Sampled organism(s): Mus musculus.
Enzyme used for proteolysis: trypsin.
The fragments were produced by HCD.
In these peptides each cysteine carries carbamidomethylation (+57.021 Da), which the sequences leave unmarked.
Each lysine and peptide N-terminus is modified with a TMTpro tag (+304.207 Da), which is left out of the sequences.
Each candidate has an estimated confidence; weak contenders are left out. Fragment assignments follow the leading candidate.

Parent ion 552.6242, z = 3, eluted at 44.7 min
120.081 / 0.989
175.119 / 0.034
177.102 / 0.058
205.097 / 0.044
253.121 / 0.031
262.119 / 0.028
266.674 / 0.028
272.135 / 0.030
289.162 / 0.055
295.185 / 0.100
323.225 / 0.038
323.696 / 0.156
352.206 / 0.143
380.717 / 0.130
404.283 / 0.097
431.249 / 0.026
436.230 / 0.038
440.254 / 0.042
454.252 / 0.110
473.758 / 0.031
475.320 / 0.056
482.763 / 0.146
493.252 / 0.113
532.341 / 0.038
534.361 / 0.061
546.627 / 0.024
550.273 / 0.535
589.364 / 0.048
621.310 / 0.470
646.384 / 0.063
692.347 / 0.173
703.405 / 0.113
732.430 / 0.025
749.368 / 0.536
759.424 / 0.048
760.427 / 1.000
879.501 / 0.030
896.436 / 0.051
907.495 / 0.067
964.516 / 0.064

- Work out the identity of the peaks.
  y1 at 175.119 | y3 at 289.162 | y4 at 436.230 | y5 at 493.252 | y6 at 550.273 | y7 at 621.310 | y8 at 692.347 | y9 at 749.368 | y10 at 896.436 | b1 at 404.283 | b2 at 475.320 | b3 at 532.341 | b4 at 589.364 | b5 at 646.384 | b6 at 703.405 | b7 at 760.427 | b8 at 907.495 | b9 at 964.516 | y3-NH3 at 272.135 | a7 at 732.430 | a8 at 879.501 | int. GF-CO at 177.102 | int. GF at 205.097 | int. GGF at 262.119 | imm F at 120.081

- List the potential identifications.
  VAGGGGGFGAAGGFGGR
Estimated confidence: almost certain
Runners-up: none found

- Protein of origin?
  Keratin, type II cytoskeletal 2 epidermal (KRT2, P35908, Homo sapiens), residues 76 to 92.